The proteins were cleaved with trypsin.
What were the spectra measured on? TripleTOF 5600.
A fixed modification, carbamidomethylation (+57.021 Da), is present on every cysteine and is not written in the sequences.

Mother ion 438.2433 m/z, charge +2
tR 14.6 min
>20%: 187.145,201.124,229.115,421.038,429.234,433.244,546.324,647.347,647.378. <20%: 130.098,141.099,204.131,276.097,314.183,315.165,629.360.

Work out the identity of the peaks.
m/z 204.131: y(2)
m/z 433.244: y(4)
m/z 546.324: y(5)
m/z 647.378: y(6)
m/z 229.115: b(2)
m/z 314.183: y(3)-H2O
m/z 315.165: y(3)-NH3
m/z 629.360: y(6)-H2O
m/z 201.124: a(2)
m/z 429.234: prec-H2O++

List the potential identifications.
{"DLTITQGK": "99%"}

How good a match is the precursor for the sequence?
m/z (calc) = 438.2453; error = -4.5 ppm.